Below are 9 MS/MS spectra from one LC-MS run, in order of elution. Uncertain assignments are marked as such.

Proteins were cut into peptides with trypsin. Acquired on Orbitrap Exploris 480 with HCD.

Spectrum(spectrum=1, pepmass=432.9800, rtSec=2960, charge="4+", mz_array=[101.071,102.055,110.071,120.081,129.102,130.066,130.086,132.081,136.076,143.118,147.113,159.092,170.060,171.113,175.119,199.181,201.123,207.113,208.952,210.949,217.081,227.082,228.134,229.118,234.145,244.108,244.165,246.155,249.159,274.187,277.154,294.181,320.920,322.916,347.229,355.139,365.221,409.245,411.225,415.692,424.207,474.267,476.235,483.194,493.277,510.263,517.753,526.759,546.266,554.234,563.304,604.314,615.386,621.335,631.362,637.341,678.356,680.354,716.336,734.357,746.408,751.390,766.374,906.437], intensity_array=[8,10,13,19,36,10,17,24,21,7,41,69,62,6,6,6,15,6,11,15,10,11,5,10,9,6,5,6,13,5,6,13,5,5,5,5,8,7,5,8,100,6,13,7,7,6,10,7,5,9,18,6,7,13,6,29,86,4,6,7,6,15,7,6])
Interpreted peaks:
ion	m/z
y1	147.113
y2	234.145
y3	347.229
y5	563.304
b9 2+	476.235
b10 2+	526.759
y1-H2O	129.102
y1-NH3	130.086
b10-H2O 2+	517.753
immonium E	102.055
immonium H	110.071
Shortlist:
  RLAAEHGTDTLSEISK picked at isotope +1 (90%)
Modified residues: none
Calculated monoisotopic mass: 1726.8850 Da
Intensity explained: 19%
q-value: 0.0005
Order not fixed by the main ion series: R1-D9, S12-E13

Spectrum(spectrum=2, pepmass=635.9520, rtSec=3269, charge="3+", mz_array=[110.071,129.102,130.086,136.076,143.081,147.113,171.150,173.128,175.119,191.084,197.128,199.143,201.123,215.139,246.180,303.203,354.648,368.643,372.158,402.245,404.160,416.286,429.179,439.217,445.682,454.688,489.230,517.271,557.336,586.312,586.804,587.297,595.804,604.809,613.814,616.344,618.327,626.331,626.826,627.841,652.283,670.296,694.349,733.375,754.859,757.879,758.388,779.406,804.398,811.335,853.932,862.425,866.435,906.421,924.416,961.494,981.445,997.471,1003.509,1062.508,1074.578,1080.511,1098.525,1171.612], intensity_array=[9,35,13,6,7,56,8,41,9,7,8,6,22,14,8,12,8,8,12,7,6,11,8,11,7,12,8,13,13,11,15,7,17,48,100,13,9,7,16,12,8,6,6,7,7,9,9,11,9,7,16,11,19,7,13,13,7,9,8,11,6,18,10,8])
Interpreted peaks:
ion	m/z
y1	175.119
y3	402.245
y4	517.271
y5	616.344
y6	779.406
y7	866.435
y8	997.471
y9	1098.525
b6 2+	368.643
b7 2+	404.160
b8 2+	454.688
y9-H2O	1080.511
b8-H2O 2+	445.682
a2	191.084
immonium H	110.071
immonium Y	136.076
Shortlist:
  SMHDQHATMSYVDLNR picked at isotope +1 (99%)
Modified residues: none
Calculated monoisotopic mass: 1903.8305 Da
Intensity explained: 19%
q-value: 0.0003
Order not fixed by the main ion series: S1-H6, L14-N15

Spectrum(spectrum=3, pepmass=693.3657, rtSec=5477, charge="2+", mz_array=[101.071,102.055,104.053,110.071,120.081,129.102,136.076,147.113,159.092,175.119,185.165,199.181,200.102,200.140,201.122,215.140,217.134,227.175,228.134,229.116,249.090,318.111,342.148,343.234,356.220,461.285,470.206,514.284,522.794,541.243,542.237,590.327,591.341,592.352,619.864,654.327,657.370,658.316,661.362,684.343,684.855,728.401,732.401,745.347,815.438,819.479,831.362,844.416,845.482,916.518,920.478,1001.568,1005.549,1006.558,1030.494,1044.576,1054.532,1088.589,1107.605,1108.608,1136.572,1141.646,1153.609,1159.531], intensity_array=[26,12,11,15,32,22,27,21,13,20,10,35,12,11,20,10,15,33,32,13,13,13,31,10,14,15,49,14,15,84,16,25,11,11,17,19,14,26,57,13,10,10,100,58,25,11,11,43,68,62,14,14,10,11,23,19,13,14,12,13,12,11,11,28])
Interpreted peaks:
ion	m/z
y1	147.113
y4	461.285
y5	590.327
y6	661.362
y7	732.401
y8	845.482
y9	916.518
y10	1044.576
y10 2+	522.794
b3	342.148
b4	470.206
b5	541.243
b6	654.327
y1-H2O	129.102
y10-NH3 2+	514.284
parent-NH3 2+	684.855
int. QA	200.102
int. VQ-CO	200.140
int. VQ	228.134
immonium Q	101.071
immonium E	102.055
Shortlist:
  C[+39.9949]VVQALAAETGRK (70%)

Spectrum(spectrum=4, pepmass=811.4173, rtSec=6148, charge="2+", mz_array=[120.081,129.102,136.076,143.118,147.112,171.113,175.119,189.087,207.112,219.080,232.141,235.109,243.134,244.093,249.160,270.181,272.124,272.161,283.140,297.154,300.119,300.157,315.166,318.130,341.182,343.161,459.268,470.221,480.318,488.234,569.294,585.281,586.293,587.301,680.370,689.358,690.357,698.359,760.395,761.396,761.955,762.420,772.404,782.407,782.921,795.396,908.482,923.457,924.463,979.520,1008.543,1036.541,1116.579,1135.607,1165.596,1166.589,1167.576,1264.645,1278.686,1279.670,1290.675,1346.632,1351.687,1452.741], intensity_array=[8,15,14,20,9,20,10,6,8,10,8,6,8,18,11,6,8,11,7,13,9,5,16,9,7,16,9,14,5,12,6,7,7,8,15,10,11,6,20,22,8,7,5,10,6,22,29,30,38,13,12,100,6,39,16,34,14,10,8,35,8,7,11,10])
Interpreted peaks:
ion	m/z
y1	175.119
y4	459.268
y6	689.358
y7	760.395
y8	923.457
y9	1036.541
y10	1165.596
b3	244.093
b4	343.161
b6	585.281
b7-H2O	680.370
a4	315.166
int. GVL	270.181
int. DGV	272.124
int. EGL	300.157
immonium Y	136.076
y6 13C	690.357
y7 13C	761.396
y8 13C	924.463
Shortlist:
  ADGVLELYATEGLNR picked at isotope +1 (99%)
Modified residues: none
Calculated monoisotopic mass: 1619.8155 Da
Intensity explained: 41%
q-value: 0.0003
Order not fixed by the main ion series: A1-G3, T10-E11, G12-N14

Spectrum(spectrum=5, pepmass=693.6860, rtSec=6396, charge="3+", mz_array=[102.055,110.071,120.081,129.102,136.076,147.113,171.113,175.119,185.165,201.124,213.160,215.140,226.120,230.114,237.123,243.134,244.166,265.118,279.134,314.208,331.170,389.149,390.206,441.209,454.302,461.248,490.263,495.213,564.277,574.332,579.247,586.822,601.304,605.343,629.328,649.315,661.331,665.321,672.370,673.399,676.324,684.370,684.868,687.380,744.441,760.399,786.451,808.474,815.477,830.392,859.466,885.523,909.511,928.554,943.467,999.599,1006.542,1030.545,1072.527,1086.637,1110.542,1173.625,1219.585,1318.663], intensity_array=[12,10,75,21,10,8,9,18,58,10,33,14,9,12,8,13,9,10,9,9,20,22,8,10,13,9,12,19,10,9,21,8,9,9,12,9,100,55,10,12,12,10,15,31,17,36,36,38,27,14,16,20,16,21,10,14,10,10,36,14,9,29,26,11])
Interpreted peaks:
ion	m/z
y1	175.119
y4	564.277
y5	661.331
y5 2+	331.170
y6	760.399
y7	859.466
y8	1006.542
b4	390.206
b8	830.392
b9	943.467
b10	1072.527
b11	1219.585
b12	1318.663
immonium E	102.055
immonium F	120.081
immonium Y	136.076
Shortlist:
  KSSSPDLDLEFVVPPEYR picked at isotope +1 (50%)
  KSSSPDIDLEFVVPPEYR picked at isotope +1 (50%)
The sequence fits with Ile and with Leu.

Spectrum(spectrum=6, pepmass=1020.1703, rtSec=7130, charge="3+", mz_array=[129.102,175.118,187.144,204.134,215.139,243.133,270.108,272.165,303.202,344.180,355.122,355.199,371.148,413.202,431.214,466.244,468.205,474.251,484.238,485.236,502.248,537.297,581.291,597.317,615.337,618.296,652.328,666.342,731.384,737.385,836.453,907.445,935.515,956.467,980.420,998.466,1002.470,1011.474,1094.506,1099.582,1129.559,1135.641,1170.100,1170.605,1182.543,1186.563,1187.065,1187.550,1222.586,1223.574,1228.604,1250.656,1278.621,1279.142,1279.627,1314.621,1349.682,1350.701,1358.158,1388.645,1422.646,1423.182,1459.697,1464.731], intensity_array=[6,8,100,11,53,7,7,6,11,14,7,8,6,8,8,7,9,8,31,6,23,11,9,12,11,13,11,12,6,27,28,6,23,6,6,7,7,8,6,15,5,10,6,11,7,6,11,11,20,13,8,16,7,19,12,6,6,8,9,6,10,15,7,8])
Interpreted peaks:
ion	m/z
y2	204.134
y3	303.202
y5	537.297
y6	666.342
y7	737.385
y8	836.453
y9	935.515
y11	1135.641
y12	1250.656
y14	1464.731
y21 2+	1129.559
y22 2+	1187.065
y23 2+	1222.586
y24 2+	1279.142
y25 2+	1314.621
y26 2+	1358.158
b2	215.139
b3	344.180
b4	431.214
b5	502.248
b6	615.337
y1-H2O	129.102
b4-H2O	413.202
b5-H2O	484.238
b6-H2O	597.317
a2	187.144
int. LE	243.133
Shortlist:
  TLESAIAN[+0.9840]AENNHDLDVDSLVVAEAYVGK (45%)
  TLESAIANAENN[+0.9840]HDLDVDSLVVAEAYVGK (25%)
  TLESAIANAEN[+0.9840]NHDLDVDSLVVAEAYVGK (25%)
The doubt is over which residue is modified.

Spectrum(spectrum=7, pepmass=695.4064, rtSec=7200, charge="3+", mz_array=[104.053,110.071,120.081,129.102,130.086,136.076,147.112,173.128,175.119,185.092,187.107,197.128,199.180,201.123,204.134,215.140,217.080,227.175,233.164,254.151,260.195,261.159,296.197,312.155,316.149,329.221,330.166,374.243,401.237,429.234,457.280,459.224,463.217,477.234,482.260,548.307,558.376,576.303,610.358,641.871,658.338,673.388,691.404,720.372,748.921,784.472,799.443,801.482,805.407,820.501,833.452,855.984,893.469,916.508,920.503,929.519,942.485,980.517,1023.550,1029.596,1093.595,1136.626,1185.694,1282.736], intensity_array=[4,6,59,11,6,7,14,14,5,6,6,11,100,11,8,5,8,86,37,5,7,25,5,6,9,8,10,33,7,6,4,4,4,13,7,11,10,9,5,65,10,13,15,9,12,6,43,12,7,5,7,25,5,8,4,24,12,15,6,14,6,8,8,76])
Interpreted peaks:
ion	m/z
y1	147.112
y2	260.195
y6	673.388
y7	801.482
y8	916.508
y9	1029.596
y12	1282.736
y12 2+	641.871
y13 2+	691.404
y14 2+	748.921
y15 2+	799.443
y16 2+	855.984
y17 2+	929.519
b2	227.175
b3	374.243
y1-H2O	129.102
y1-NH3	130.086
a2	199.180
int. VP	197.128
int. LT	215.140
int. TD	217.080
int. LF-CO	233.164
int. VPG	254.151
int. LF	261.159
int. DVP	312.155
int. TDV	316.149
int. LTD	330.166
int. LTDV	429.234
int. FLTD	477.234
int. PGVLD	482.260
int. PGVLDK	610.358
immonium F	120.081
Shortlist:
  LLFLTDVPGVLDKN[+0.9840]GQLIK (45%)
  LLFLTDVPGVLDKN[+0.9840]GQLLK (45%)
The sequence fits with Ile and with Leu.

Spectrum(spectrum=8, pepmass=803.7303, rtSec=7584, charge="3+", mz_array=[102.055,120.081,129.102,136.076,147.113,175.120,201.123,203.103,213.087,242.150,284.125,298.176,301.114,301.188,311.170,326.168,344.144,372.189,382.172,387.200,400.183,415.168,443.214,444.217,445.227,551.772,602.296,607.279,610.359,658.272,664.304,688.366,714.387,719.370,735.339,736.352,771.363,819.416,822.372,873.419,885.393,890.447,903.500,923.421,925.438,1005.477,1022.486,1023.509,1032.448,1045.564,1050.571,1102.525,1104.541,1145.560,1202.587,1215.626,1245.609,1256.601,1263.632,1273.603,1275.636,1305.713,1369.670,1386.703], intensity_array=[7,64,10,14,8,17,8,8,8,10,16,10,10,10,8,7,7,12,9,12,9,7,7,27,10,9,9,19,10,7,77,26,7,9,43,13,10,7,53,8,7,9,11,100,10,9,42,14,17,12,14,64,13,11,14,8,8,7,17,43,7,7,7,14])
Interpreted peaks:
ion	m/z
y1	175.120
y3	387.200
y4	444.217
y5	607.279
y6	664.304
y7	735.339
y8	822.372
y9	923.421
y10	1022.486
y13	1263.632
y16 2+	819.416
b4	301.114
b5	400.183
b7	658.272
b8	771.363
b9	885.393
b10	1032.448
b11	1145.560
b12	1202.587
b13	1273.603
b14	1386.703
y10-NH3	1005.477
y13-H2O	1245.609
b5-H2O	382.172
b13-NH3	1256.601
b14-NH3	1369.670
a5	372.189
int. VT	201.123
int. PD	213.087
int. IGA	242.150
immonium E	102.055
immonium F	120.081
immonium Y	136.076
Shortlist:
  GGEGVEELNFIGALVTSAGYGPDR picked at isotope +1 (99%)
Modified residues: none
Calculated monoisotopic mass: 2407.1656 Da
Intensity explained: 66%
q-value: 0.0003
Order not fixed by the main ion series: G1-G4, P22-D23

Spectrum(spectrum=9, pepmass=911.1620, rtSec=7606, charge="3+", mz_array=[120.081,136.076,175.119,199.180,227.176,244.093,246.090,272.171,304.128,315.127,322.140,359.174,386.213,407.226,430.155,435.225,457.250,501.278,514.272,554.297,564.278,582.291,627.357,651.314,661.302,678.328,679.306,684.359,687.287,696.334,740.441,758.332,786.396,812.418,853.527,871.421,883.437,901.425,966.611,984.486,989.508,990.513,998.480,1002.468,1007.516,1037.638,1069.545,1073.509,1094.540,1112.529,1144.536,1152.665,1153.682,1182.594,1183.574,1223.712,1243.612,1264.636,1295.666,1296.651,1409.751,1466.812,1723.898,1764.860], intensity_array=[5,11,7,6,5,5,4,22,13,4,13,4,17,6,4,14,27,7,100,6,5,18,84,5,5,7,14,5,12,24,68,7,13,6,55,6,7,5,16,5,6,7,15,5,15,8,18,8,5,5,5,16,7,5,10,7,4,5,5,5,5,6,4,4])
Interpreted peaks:
ion	m/z
y1	175.119
y2	272.171
y3	386.213
y4	457.250
y5	514.272
y6	627.357
y7	740.441
y8	853.527
y9	966.611
y10	1037.638
y11	1152.665
y12	1223.712
y14	1466.812
b3	322.140
b4	435.225
b5	582.291
b6	696.334
b9	1007.516
b10	1094.540
b17	1764.860
b3-H2O	304.128
b5-H2O	564.278
b6-H2O	678.328
b6-NH3	679.306
b9-H2O	989.508
a4	407.226
a5	554.297
int. LL-CO	199.180
int. LL	227.176
int. DQ	244.093
int. DQA	315.127
int. FNP	359.174
int. DQAD	430.155
immonium F	120.081
immonium Y	136.076
b9-H2O 13C	990.513
Shortlist:
  ASYLFNPTISGIDQADALLIIGANPR picked at isotope +1 (90%)
Modified residues: none
Calculated monoisotopic mass: 2729.4388 Da
Intensity explained: 77%
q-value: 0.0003
Order not fixed by the main ion series: A1-Y3, P7-I9, G11-I12, D13-Q14